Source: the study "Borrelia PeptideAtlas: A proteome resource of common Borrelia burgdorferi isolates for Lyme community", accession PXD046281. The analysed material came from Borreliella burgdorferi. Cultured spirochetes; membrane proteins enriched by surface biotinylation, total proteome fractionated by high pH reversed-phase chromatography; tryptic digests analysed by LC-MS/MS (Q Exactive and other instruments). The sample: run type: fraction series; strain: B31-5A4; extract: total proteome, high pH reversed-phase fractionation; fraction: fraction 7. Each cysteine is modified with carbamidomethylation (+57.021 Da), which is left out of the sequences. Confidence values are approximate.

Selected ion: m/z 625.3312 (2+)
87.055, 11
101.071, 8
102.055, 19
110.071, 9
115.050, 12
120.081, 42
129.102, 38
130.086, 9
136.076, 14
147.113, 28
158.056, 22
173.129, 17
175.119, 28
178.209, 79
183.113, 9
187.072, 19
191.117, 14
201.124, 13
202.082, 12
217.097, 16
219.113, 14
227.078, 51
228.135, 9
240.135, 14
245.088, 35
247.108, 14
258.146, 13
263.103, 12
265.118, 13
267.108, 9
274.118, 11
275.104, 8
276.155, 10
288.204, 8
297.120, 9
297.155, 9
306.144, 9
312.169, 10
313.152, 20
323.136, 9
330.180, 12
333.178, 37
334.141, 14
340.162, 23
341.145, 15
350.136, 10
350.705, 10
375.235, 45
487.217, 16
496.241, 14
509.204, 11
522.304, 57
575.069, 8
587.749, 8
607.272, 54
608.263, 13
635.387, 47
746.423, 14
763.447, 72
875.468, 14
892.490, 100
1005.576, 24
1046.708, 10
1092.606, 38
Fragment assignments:
- 175.119: y1 +R
- 288.204: y2 +I
- 375.235: y3 +S
- 522.304: y4 +F
- 635.387: y5 +L
- 763.447: y6 +Q
- 892.490: y7 +E
- 1005.576: y8 +L
- 1092.606: y9 +S
- 746.423: y6-NH3
- 875.468: y7-NH3
- 101.071: immonium Q
- 102.055: immonium E
- 120.081: immonium F
Top candidate: (ac)-N(deam)SLEQLFSIR
Match confidence: 90%
PTMs: acetylation on the N-terminus and deamidation on N1
Molecular formula: C55H88N14O19
Monoisotopic mass: 1248.6350 Da
Mass error: +10.3 ppm
Share of listed intensity explained: 38%
Observed mass: 1248.648 Da
Stretches of unproven order: none